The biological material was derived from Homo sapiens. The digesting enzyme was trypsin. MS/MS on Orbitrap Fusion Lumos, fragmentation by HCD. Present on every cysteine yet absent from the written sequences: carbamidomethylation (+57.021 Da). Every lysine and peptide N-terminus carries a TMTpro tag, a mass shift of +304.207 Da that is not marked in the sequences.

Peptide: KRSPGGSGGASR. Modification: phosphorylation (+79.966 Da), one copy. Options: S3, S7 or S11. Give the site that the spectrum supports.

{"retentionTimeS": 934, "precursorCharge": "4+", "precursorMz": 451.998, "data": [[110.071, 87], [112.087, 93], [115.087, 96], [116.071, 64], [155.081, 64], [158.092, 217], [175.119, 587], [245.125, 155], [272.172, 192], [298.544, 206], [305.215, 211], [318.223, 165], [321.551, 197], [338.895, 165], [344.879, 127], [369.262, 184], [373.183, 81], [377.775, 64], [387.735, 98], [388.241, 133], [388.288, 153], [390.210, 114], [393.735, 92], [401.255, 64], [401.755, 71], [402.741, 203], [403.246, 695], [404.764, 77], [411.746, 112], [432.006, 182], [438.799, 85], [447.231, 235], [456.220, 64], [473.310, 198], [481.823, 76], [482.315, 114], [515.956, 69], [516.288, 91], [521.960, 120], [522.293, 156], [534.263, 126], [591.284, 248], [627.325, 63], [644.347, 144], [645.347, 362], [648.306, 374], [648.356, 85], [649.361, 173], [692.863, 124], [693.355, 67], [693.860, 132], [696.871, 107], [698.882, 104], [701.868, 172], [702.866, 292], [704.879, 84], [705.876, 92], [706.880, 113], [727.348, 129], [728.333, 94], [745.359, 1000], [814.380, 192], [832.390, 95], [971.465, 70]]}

It is S3, and not S7, that fits y(7) at 591.284, y(8) at 648.306 and y(9) at 745.359. Modification at S3 explains y(7) at 591.284, y(8) at 648.306 and y(9) at 745.359; modification at S11 does not. S3 bears the modification, and the peptide is KRS(+79.97)PGGSGGASR.

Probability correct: 0.99
Peak labels: 175.12 (y(1)); 390.21 (y(4)); 447.23 (y(5)); 534.26 (y(6)); 591.28 (y(7)); 648.31 (y(8)); 745.36 (y(9)); 373.18 (y(9)++); 369.26 (b(1)++); 298.54 (b(2)+++); 158.09 (y(1)-NH3); 245.13 (y(2)-NH3); 727.35 (y(9)-H2O); 728.33 (y(9)-NH3); 814.38 (y(10)-H3PO4); 438.80 (b(2)-NH3++); 481.82 (b(3)-H3PO4++); 522.29 (b(3)-NH3++); 155.08 (internal-PG); 112.09 (imm(R-NH3)); 305.22 (intact tag)